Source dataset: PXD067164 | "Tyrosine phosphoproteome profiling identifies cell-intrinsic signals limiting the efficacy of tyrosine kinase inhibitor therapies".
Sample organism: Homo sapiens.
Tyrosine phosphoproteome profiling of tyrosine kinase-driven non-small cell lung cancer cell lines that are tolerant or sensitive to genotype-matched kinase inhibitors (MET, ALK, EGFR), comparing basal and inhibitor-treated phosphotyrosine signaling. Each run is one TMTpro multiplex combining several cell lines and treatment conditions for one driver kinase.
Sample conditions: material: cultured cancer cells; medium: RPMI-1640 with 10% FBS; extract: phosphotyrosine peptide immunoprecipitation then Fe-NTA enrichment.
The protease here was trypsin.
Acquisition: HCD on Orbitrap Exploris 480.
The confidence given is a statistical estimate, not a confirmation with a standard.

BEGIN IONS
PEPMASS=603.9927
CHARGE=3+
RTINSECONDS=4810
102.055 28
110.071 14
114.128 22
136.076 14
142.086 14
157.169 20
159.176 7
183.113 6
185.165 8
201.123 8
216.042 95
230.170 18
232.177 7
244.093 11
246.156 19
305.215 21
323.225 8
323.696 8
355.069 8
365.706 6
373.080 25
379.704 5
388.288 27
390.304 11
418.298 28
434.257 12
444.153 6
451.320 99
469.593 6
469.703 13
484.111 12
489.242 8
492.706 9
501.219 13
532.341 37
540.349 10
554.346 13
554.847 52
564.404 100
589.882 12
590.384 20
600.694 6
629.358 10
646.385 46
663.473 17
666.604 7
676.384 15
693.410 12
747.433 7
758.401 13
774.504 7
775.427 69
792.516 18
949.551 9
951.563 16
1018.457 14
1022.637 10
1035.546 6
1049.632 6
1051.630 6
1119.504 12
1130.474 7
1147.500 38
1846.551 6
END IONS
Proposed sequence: [+304.2071]-LNNEY[+79.9663]EVIK[+304.2071]
Probability: 99%
Next best: none in contention
PTMs: a TMTpro tag on the N-terminus, phosphorylation on Y5 and a TMTpro tag on K9 | Formula: C66[13C]14H131N14[15N]4O26P | Monoisotopic mass: 1808.9571 Da | Error: -0.4 ppm | Matched intensity: 61% | From protein: Thyroid receptor-interacting protein 11 (TRIP11, Q15643) | Protein positions: 448-456 | Organism: Homo sapiens | Neutral mass: 1808.956 Da | Residues the ladder does not order: none
Annotation: y1 +K[+304.2071] = 451.32, y2 +I = 564.40, y3 +V = 663.47, y4 +E = 792.52, y5 +Y[+79.9663] = 1035.55, b1 +[+304.2071]-L = 418.30, b2 +N = 532.34, b3 +N = 646.39, b4 +E = 775.43, b5 +Y[+79.9663] = 1018.46, b6 +E = 1147.50, y4-18 = 774.50, b3-17 = 629.36, b4-17 = 758.40, b6-17 = 1130.47, a1 = 390.30, a4 = 747.43, a6 = 1119.50, internal NE = 244.09, internal EY[+79.9663]-18 = 355.07, internal EY[+79.9663] = 373.08, Imm-E = 102.06, Imm-Y = 136.08, Imm-Y(ph) = 216.04, intact tag = 305.22